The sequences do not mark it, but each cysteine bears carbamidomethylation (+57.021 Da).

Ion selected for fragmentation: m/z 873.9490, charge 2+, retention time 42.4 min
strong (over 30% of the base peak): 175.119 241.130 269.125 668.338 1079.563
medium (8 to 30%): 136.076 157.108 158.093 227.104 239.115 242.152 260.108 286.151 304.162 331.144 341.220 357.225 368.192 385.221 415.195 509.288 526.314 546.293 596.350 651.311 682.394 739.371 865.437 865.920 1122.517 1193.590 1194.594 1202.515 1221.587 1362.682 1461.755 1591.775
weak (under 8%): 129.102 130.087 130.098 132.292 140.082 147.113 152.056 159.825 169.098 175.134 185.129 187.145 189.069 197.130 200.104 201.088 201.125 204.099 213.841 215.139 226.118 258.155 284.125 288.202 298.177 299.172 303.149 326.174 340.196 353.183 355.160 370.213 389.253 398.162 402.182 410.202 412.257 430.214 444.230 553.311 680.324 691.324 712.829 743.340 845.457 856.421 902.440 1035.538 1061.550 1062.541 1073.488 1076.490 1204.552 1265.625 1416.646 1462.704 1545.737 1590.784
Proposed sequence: REVPADAYYGVHTLR [0.99]
Monoisotopic mass: 1745.8849 Da; Mass error: -0.8 ppm; Matched intensity: 62%; Backbone bonds with an ion: 14 of 14; From protein: Aspartate ammonia-lyase (aspA, B4EXE5); Taxon: Proteus mirabilis; Precursor neutral mass: 1745.883 Da; Order not shown by the fragments: none
Fragment matches:
175.119	y1
288.202	y2
389.253	y3
526.314	y4
682.394	y6
845.457	y7
1079.563	y9
1194.594	y10
1265.625	y11
1362.682	y12
1461.755	y13
1590.784	y14
286.151	b2
385.221	b3
553.311	b5
668.338	b6
739.371	b7
902.440	b8
1122.517	b10
1221.587	b11
157.108	y1-H2O
158.093	y1-NH3
509.288	y4-NH3
1061.550	y9-H2O
1062.541	y9-NH3
269.125	b2-NH3
368.192	b3-NH3
651.311	b6-NH3
1204.552	b11-NH3
258.155	a2
357.225	a3
1193.590	a11
865.437	precursor-NH3++
169.098	internal-PA
187.145	internal-TL-CO
197.130	internal-VP
215.139	internal-TL
239.115	internal-HT
284.125	internal-PAD
355.160	internal-PADA
136.076	imm. Y
1591.775	y14 isotope

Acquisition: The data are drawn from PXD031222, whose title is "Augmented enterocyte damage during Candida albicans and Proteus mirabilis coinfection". Species in the dataset: Candida albicans and Proteus mirabilis HI4320. Conditions of this sample: strain: HI4320; medium: KBM cell culture medium; treatment: none (unconditioned medium); time: 5 h. Enzyme used for proteolysis: trypsin. Spectra were acquired on Q Exactive HF.